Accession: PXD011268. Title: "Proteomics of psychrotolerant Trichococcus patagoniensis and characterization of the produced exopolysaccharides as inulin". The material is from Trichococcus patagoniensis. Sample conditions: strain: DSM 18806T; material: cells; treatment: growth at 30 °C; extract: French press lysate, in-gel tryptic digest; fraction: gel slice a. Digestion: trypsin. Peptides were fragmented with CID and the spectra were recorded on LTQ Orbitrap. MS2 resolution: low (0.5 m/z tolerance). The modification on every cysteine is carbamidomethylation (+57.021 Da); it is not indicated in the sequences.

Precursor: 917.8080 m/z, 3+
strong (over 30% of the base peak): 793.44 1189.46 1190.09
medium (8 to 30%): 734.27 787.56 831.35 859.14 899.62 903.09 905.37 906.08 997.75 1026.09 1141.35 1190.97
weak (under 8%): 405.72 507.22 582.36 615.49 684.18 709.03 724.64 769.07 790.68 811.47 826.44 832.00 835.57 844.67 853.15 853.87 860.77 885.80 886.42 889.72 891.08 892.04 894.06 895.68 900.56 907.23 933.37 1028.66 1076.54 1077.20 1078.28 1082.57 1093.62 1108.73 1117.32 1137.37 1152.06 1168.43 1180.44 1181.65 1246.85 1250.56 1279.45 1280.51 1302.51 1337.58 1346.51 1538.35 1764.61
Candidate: ASTNPETGQTIIAGMGELHLDIIVDR
Reliability: near certain
Formula: C117H195N33O41S
Monoisotopic mass: 2750.3909 Da
Mass error: +4.1 ppm
Explained intensity: 45%
Backbone bonds with an ion: 8 of 25
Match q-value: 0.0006
Source protein: Elongation factor G (fusA, A0A2T5IP98)
Protein's organism: Trichococcus patagoniensis
Precursor neutral mass: 2750.402 Da
Explained peaks: y22^2 = 1189.46, y22^3 = 793.44, y24-H2O^3 = 859.14, y23^3 = 831.35, y13^2 = 734.27, y21^2 = 1141.35, y19^2 = 1026.09, y18^2 = 997.75, y22-H2O^3 = 787.56, y23^2 = 1246.85, y5 = 615.49, y9 = 1093.62, b11-H2O = 1082.57